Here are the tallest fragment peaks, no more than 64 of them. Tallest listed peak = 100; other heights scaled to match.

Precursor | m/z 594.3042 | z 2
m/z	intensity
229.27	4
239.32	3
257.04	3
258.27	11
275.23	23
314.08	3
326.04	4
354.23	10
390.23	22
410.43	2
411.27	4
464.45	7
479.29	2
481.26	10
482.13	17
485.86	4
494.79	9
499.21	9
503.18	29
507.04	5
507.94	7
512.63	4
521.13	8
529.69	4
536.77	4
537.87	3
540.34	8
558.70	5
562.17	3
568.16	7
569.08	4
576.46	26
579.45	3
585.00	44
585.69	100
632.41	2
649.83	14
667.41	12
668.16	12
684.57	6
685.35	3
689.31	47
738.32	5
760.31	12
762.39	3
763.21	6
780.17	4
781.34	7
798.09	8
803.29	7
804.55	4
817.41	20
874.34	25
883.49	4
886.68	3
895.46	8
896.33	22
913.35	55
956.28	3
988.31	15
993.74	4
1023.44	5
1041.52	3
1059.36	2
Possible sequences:
1) AGANGGASVLDQK (firm, 99%)
Modified residues: none; Chemical formula: C48H82N16O19; Precursor error: -0.3 ppm; Backbone bonds with an ion: 9 of 12; Protein: OSJNba0093F12.14 protein (Os04g0598000, A3AX12); Position in protein: 92-104; Protein's organism: Oryza sativa; Neutral mass: 1186.594 Da; Order not shown by the fragments: G2-A3, S8-V9, Q12-K13
Ions assigned: 257.04 y2-H2O, 275.23 y2, 314.08 b4, 390.23 y3, 482.13 b7-NH3, 494.79 y10^2+, 499.21 b7, 503.18 y4, 558.70 y12^2+, 568.16 b8-H2O, 585.69 precursor-H2O^2+, 668.16 b9-NH3, 689.31 y6, 760.31 y7, 781.34 b10-NH3, 817.41 y8, 874.34 y9, 896.33 b11-NH3, 913.35 b11, 988.31 y10, 1023.44 b12-H2O

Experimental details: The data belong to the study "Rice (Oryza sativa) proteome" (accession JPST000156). Sampled organism(s): Oryza sativa. Sample conditions: material: undifferentiated cultured cells; extract: tryptic digest; fraction: SCX fraction 1. Digested with trypsin. Which instrument? LTQ Orbitrap. Low-resolution MS/MS; allow 0.5 m/z on fragment masses.